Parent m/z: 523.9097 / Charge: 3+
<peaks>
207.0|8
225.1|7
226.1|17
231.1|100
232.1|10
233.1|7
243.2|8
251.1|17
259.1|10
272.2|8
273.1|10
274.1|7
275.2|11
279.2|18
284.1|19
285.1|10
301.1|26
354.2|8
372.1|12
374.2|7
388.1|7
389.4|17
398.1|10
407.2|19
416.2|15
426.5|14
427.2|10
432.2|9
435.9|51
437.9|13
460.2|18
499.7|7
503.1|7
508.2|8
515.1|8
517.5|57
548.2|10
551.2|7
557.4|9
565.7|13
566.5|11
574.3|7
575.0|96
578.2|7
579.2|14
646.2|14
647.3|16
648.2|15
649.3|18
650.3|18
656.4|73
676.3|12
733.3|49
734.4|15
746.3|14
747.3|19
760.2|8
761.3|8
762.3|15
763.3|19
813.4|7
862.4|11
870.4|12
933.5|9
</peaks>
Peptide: [-17.0265]-QFYDYHSWANKK 99%
Modifications: cyclisation to pyroglutamate on the N-terminus | Monoisotopic mass: 1568.7048 Da | Precursor mass error: +1.6 ppm | Bonds covered: 8 of 11 | Protein: Uncharacterized protein YisT (yisT, O07939) | Position in protein: 6-17 | Organism: Bacillus subtilis | Precursor neutral mass: 1568.707 Da
Annotated peaks:
y2	275.2
y4	460.2
y5	646.2
y6	733.3
y7	870.4
y7^2	435.9
y8^2	517.5
y9^2	575.0
y10^2	656.4
y10^3	437.9
b2	259.1
y3-NH3	372.1
a2	231.1
y6 M+1	734.4

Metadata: Sample: Bacillus subtilis subsp. subtilis NCIB 3610 = ATCC 6051 = DSM 10. Recorded for this sample: strain: NCIB 3610; material: pellicle biofilm cells; time: 28 h. The proteins underwent trypsin digestion. The method of fragmentation was HCD. Fragment tolerance: 0.5 m/z.